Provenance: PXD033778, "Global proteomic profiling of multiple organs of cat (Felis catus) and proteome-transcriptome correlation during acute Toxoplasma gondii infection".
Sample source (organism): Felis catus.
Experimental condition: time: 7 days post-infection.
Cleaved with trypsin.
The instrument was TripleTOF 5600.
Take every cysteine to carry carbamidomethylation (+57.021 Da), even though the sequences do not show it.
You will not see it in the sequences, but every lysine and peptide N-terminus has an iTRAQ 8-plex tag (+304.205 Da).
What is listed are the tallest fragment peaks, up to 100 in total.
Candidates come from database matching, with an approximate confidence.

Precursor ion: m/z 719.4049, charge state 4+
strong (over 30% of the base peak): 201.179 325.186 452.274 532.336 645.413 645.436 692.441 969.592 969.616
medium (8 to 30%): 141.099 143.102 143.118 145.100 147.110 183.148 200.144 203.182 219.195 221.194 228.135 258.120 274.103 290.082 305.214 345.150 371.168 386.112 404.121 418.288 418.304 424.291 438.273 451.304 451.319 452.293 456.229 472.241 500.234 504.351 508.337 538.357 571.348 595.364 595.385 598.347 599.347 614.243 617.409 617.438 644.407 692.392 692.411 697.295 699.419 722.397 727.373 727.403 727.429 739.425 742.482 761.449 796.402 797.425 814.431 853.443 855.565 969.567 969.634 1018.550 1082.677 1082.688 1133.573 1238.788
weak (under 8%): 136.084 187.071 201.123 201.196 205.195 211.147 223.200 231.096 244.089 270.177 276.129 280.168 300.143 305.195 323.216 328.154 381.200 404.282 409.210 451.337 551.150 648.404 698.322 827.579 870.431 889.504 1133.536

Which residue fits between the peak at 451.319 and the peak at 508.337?
A residue mass of 57.021, that of glycine (G), matches the observed gap of 57.018.

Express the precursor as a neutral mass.
The calculation (m/z − 1.00728) × 4 returns 2873.590 Da.

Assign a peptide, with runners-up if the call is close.
1) LNLPINIVGLAPLCENM[Oxidation]PSGK (0.99)

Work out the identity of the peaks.
y1: 451.319
y2: 508.337
y3: 595.364
y4: 692.411
b1: 418.304
b2: 532.336
b3: 645.413
b4: 742.482
b5: 855.565
b6: 969.592
b7: 1082.688
b9: 1238.788
y6-64: 889.504
y7-64: 1018.550
a2: 504.351
a3: 617.438
int. NLP: 325.186
int. CEN-18: 386.112
int. CEN: 404.121
int. NLPI: 438.273
whole tag: 305.214

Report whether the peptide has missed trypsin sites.
None.

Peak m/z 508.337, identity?
For m/z 508.337, the assignment is y2: the last 2 residues (GK), charge 1+.